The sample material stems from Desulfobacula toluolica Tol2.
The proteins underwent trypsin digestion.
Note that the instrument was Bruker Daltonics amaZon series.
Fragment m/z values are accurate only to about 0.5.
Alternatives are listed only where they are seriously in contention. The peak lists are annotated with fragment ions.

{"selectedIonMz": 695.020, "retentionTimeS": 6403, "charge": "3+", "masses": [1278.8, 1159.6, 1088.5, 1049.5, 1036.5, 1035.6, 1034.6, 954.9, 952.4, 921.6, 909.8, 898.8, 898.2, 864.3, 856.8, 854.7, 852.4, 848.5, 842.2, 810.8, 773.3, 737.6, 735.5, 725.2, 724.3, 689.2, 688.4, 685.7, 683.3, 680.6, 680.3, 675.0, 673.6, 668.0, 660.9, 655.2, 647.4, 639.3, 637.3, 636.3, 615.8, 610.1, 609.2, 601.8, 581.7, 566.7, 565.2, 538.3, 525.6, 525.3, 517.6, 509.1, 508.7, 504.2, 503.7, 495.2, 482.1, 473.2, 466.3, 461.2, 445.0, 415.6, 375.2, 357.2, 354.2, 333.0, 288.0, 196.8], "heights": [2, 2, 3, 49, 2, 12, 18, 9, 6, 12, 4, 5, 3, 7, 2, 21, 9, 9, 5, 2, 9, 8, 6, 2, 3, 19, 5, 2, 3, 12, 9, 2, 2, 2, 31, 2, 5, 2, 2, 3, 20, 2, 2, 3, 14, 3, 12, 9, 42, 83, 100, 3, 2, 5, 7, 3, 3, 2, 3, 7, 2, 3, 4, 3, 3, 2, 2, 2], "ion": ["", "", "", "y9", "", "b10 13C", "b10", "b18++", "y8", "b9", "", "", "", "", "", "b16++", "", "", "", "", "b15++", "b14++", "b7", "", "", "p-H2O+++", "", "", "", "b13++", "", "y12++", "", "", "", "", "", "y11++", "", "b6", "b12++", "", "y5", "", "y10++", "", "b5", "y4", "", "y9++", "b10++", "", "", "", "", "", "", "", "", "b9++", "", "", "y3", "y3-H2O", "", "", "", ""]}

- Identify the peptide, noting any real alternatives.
  - KHEGIAVADIPVEDAYSIR (firm, 99%)